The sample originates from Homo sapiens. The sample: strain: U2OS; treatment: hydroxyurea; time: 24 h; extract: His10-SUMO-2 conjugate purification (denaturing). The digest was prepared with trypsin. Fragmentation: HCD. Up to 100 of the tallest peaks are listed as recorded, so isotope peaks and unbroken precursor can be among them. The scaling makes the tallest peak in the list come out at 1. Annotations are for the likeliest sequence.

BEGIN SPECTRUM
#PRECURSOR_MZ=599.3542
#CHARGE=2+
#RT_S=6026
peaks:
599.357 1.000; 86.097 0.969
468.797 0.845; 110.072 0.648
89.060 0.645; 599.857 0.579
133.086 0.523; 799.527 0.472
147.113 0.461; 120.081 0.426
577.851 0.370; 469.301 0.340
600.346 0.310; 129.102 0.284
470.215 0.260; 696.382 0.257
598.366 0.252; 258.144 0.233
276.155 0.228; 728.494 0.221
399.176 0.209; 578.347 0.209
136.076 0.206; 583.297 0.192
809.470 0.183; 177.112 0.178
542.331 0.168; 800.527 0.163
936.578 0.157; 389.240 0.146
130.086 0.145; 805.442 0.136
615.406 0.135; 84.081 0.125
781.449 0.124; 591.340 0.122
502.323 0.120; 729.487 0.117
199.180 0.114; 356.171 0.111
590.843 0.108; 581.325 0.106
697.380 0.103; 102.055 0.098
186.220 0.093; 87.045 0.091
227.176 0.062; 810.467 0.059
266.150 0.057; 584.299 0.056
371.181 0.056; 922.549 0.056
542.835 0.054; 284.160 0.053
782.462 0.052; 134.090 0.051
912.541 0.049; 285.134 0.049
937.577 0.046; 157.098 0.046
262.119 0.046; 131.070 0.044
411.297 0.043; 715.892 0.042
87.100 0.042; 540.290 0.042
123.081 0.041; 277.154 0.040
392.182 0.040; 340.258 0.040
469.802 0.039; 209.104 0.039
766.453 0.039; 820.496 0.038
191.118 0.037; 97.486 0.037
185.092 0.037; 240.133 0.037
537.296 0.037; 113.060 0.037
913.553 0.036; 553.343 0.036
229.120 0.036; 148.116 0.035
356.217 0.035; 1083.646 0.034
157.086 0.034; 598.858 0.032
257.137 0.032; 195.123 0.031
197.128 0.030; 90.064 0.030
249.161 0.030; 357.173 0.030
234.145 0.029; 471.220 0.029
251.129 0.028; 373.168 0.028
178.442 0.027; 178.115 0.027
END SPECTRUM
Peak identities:
84.081,imm. K-NH3
86.097,imm. L/I
87.100,imm. L/I M+1
102.055,imm. E
110.072,imm. H
120.081,imm. F
129.102,y1-H2O
130.086,y1-NH3
147.113,y1
148.116,y1 M+1
199.180,II-CO internal
209.104,HA internal
227.176,II internal
257.137,FH-CO internal
258.144,y2-H2O
262.119,b2
276.155,y2
285.134,FH internal
340.258,IIL internal
356.171,FHA internal
356.217,LLE internal
357.173,FHA internal M+1
371.181,a3
389.240,y3
399.176,b3
411.297,AIIL internal
468.797,y8++
469.301,ILLE internal
470.215,b4
471.220,b4 M+1
502.323,y4
542.331,y9++
542.835,y9++ M+1
583.297,b5
584.299,b5 M+1
590.843,prec-NH3++
591.340,prec-NH3++ M+1
615.406,y5
696.382,b6
697.380,b6 M+1
728.494,y6
799.527,y7
800.527,y7 M+1
809.470,b7
810.467,b7 M+1
922.549,b8
936.578,y8
937.577,y8 M+1
1083.646,y9
Top candidate: (+43.01)-AFHAIILLEK, very strong, 99%
Chemical formula: C57H92N14O14; Monoisotopic mass: 1196.6917 Da; Intensity explained: 59%; Bond coverage: 9 of 9; Stretches of unproven order: none